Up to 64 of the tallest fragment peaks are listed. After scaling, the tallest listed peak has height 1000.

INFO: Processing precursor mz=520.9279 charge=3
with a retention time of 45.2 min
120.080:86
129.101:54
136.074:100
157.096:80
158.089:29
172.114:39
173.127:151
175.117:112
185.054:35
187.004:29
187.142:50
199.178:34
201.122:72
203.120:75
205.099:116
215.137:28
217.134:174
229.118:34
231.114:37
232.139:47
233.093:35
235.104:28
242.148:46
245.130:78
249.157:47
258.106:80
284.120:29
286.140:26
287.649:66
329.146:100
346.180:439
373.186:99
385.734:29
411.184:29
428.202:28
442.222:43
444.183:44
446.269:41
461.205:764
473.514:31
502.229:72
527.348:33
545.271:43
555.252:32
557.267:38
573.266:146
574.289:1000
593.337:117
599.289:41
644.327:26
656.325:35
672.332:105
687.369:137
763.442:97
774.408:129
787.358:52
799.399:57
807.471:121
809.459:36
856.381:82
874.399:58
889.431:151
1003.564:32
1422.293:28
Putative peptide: MLQEAVDSLLDNGR (99%)
Mods: none
Elemental formula: C64H109N19O24S
Error: +0.3 ppm
Explained intensity: 70%
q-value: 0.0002
Neutral mass: 1559.762 Da
Order not fixed by the main ion series: M1-L2
Peak annotations: 175.12 -> y1; 232.14 -> y2; 346.18 -> y3; 461.21 -> y4; 574.29 -> y5; 287.65 -> y5++; 687.37 -> y6; 774.41 -> y7; 889.43 -> y8; 245.13 -> b2; 373.19 -> b3; 502.23 -> b4; 573.27 -> b5; 672.33 -> b6; 787.36 -> b7; 874.40 -> b8; 158.09 -> y1-NH3; 444.18 -> y4-NH3; 557.27 -> y5-NH3; 555.25 -> b5-H2O; 856.38 -> b8-H2O; 217.13 -> a2; 545.27 -> a5; 173.13 -> int. SL-CO; 201.12 -> int. SL; 229.12 -> int. LD; 242.15 -> int. LQ; 258.11 -> int. QE; 286.14 -> int. AVD

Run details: The proteins had been digested by trypsin. The spectra come from Orbitrap Exploris 480, and fragmentation was by HCD.